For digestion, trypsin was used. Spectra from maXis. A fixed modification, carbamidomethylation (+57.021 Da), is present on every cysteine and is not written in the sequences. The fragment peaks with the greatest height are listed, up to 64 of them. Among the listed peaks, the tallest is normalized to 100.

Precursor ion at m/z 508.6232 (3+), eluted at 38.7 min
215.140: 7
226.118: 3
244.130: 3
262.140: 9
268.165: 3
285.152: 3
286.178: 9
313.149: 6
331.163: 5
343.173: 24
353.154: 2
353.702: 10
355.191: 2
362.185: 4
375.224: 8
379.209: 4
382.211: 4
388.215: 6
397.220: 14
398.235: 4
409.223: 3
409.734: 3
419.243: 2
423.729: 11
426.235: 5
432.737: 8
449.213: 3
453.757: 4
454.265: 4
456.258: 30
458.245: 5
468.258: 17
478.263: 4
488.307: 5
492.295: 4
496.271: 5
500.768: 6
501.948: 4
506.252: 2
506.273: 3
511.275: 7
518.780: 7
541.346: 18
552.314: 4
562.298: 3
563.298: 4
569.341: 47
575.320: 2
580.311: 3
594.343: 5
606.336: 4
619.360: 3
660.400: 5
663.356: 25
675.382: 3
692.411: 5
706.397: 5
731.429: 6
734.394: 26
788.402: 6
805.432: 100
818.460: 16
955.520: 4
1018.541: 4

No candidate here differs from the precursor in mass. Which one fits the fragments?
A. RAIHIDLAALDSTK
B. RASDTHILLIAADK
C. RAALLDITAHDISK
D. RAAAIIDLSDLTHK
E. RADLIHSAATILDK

E

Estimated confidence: high, 99%
Annotated peaks:
262.14,y2+ +DK
375.22,y3+ +L
488.31,y4+ +I
660.40,y6+ +AT
731.43,y7+ +A
818.46,y8+ +S
409.73,y8++
955.52,y9+ +H
478.26,y9++
343.17,b3+ +RAD
456.26,b4+ +L
569.34,b5+ +I
706.40,b6+ +H
353.70,b6++
397.22,b7++ +S
432.74,b8++ +A
468.26,b9++ +A
518.78,b10++ +T
575.32,b11++ +I
244.13,y2-H2O+
286.18,y5-H2O++
675.38,y13-H2O++
552.31,b5-NH3+
388.22,b7-H2O++
423.73,b8-H2O++
1018.54,b10-H2O+
541.35,a5+
215.14,int(TI)
331.16,int(SAAT)